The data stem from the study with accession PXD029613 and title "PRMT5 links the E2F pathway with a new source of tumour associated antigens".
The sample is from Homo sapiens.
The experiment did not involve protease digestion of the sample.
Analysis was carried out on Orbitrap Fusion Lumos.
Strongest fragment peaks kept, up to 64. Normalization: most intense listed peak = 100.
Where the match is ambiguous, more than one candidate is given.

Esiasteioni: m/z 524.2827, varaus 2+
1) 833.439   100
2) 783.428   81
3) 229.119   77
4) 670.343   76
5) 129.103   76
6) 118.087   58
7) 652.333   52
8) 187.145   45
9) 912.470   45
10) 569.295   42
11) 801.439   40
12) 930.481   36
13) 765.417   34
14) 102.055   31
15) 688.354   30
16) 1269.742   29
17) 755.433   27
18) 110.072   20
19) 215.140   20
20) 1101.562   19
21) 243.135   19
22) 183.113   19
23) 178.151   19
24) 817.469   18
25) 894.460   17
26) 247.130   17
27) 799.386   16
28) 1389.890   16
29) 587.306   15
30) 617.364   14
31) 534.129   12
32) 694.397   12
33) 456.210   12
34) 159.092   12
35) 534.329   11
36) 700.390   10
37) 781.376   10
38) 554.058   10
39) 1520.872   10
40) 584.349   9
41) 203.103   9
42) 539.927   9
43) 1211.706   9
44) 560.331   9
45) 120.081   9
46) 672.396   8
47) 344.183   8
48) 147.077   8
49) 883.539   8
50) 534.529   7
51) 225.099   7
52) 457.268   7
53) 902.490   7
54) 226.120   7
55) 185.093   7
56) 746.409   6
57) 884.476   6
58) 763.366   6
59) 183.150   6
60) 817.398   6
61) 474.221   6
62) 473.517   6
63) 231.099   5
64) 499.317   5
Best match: ETDKITLEV 0.99
Modifications: none; Elemental formula: C45H78N10O18; Calculated monoisotopic mass: 1046.5496 Da; Precursor mass error: +1.2 ppm; Intensity explained: 51%; Bond coverage: 6 of 8; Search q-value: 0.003; Taxon: Homo sapiens; Observed mass: 1046.551 Da; Order not fixed by the main ion series: E1-T2, D3-K4
Fragment matches: y(1) = 118.087; y(2) = 247.130; y(7) = 817.469; b(2) = 231.099; b(4) = 474.221; b(5) = 587.306; b(6) = 688.354; b(7) = 801.439; b(8) = 930.481; y(2)-H2O = 229.119; b(4)-H2O = 456.210; b(5)-H2O = 569.295; b(6)-H2O = 670.343; b(7)-H2O = 783.428; b(8)-H2O = 912.470; a(1) = 102.055; a(2) = 203.103; a(8) = 902.490; IT-CO internal = 187.145; IT internal = 215.140; LE internal = 243.135; TLE internal = 344.183; ITLE internal = 457.268